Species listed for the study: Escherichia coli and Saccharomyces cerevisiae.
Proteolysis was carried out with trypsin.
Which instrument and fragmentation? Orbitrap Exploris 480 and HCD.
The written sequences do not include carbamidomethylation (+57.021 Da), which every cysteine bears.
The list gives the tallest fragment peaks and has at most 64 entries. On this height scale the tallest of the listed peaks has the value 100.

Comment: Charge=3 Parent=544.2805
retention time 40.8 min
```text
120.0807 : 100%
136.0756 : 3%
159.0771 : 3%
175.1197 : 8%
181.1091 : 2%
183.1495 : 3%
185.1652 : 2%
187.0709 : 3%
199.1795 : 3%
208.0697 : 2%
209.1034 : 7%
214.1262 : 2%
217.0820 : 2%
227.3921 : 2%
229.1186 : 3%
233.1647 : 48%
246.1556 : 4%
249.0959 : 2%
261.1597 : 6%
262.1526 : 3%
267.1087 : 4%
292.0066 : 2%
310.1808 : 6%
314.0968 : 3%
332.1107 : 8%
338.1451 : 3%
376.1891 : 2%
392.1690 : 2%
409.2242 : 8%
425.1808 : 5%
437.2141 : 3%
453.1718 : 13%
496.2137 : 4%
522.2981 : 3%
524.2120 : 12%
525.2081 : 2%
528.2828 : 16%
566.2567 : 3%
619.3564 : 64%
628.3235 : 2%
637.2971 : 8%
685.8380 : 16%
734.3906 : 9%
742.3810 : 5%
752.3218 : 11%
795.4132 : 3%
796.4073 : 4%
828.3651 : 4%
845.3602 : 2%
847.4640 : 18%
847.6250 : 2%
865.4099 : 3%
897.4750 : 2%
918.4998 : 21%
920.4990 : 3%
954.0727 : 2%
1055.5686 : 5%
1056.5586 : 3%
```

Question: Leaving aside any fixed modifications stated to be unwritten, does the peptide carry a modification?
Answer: No, nothing to report.

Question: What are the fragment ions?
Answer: 120.0807 (imm F); 136.0756 (imm Y); 159.0771 (int DA-CO); 175.1197 (y1); 181.1091 (int HA-CO); 187.0709 (int DA); 209.1034 (int HA); 229.1186 (int ID); 233.1647 (a2); 246.1556 (y2); 249.0959 (int EH-H2O); 261.1597 (b2); 267.1087 (int EH); 310.1808 (y5^2); 338.1451 (int AEH); 376.1891 (b3); 409.2242 (y3); 437.2141 (int HALD); 453.1718 (int DAEH); 522.2981 (y4); 528.2828 (y9^2); 619.3564 (y5); 628.3235 (y11^2); 685.8380 (y12^2); 734.3906 (y6); 742.3810 (y13^2); 847.4640 (y7); 918.4998 (y8); 1055.5686 (y9)

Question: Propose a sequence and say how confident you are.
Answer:
- FIDAEHALDPIYAR (near certain, 99%)

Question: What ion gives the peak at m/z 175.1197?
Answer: The peak at m/z 175.1197 comes from y1, that is, the last residue (R), charge 1+.

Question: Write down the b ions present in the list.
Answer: b2 and b3.